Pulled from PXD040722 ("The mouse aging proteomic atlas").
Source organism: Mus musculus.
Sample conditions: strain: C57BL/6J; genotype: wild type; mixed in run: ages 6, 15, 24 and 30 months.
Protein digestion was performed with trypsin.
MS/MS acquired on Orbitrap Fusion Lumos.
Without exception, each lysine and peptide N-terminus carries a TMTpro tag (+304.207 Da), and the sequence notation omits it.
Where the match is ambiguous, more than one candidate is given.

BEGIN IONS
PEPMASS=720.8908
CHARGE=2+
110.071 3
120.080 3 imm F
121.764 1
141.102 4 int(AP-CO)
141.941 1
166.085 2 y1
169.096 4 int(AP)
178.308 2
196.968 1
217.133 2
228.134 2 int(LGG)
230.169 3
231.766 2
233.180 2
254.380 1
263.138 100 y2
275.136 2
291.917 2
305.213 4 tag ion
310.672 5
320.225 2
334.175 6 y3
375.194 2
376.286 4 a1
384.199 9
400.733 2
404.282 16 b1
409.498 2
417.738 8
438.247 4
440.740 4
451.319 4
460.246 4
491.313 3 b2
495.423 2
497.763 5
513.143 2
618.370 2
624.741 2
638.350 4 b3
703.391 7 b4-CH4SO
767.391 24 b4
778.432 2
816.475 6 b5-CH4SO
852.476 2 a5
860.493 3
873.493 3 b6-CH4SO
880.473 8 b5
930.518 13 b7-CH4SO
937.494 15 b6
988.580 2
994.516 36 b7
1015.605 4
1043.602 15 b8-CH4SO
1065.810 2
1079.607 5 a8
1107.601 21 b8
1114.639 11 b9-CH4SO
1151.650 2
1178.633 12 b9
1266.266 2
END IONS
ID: VSM(+15.99)ELGGLAPF
Estimated probability: 0.99
Could also be: none close
Modifications: oxidation on M3; Elemental formula: C59[13C]7H106N12[15N]2O19S; Error: +1.1 ppm; Protein: Succinate-semialdehyde dehydrogenase, mitochondrial (Aldh5a1, Q8BWF0); Location: 291-301; Observed mass: 1439.767 Da